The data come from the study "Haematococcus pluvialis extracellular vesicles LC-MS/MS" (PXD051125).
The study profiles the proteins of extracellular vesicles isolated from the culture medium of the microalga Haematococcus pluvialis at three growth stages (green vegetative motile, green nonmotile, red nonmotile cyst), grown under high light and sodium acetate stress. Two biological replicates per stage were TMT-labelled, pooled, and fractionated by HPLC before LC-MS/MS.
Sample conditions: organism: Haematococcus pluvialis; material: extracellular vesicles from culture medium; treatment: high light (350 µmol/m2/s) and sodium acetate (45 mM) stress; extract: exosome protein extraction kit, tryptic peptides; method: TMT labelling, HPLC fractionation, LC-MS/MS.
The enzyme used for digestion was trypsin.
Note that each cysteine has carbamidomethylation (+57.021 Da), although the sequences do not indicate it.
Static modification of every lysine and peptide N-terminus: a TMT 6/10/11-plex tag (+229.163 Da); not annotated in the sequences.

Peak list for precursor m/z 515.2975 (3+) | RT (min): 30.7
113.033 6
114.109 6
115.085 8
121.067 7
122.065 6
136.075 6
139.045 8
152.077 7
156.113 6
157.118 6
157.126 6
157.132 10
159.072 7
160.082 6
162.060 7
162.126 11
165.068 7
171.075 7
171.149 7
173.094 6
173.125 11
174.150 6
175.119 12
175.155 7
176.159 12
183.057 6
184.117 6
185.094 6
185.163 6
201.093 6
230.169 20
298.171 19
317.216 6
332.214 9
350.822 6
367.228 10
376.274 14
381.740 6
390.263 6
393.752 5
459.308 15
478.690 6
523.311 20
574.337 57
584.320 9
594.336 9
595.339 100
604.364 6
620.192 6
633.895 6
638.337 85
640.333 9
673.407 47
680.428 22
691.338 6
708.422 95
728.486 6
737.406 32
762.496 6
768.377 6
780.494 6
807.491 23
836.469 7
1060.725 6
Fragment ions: y1+ at 376.274 | y2+ at 523.311 | y3+ at 638.337 | y4+ at 737.406 | y5+ at 836.469 | b1+ at 367.228 | b1++ at 184.117 | b3+ at 595.339 | b3++ at 298.171 | b4+ at 708.422 | b5+ at 807.491 | y2-CH4SO+ at 459.308 | y3-CH4SO+ at 574.337 | y4-CH4SO+ at 673.407 | a4+ at 680.428 | intact tag at 230.169
Leading candidate: HIDLVVDM[+15.9949]K (strong, 90%)
Calculated monoisotopic mass: 1542.8845 Da
Explained intensity: 63%
Bonds covered: 7 of 8
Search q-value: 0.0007
Source protein: Eukaryotic translation initiation factor 3 subunit 10 (HaLaN_11983, A0A699Z2C9)